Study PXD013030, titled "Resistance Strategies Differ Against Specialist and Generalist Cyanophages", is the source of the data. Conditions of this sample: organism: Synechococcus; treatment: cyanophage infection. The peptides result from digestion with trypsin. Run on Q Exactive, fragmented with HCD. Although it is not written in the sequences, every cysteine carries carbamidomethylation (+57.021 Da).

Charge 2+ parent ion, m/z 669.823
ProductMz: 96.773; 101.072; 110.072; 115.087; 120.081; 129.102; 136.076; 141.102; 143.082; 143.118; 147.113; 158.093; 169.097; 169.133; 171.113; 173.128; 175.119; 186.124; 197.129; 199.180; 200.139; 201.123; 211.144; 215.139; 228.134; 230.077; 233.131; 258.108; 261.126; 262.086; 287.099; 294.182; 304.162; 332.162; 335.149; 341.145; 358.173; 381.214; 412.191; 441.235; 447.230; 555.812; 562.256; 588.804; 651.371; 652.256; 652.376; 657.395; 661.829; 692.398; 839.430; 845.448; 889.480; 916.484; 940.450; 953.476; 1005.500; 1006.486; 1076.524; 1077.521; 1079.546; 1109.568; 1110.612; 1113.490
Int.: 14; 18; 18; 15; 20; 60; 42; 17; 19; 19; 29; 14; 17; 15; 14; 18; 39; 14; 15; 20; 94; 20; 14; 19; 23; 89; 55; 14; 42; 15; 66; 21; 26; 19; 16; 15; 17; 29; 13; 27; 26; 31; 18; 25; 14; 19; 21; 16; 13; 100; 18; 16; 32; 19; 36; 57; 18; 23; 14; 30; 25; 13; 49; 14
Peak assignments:
* 147.113 = y1
* 294.182 = y2
* 381.214 = y3
* 692.398 = y6
* 839.430 = y7
* 953.476 = y8
* 1109.568 = y10
* 230.077 = b2
* 287.099 = b3
* 129.102 = y1-H2O
* 889.480 = y8-CH4SO
* 120.081 = immonium F
Call: NDGVNM(+15.99)PTLSFK
Reliability: 99%
Not ruled out: nothing close
PTMs: oxidation on M6
Chemical formula: C57H91N15O20S
Monoisotopic mass: 1337.6286 Da
Share of listed intensity explained: 31%
Residues whose order the peaks leave open: N1-D2, P7-L9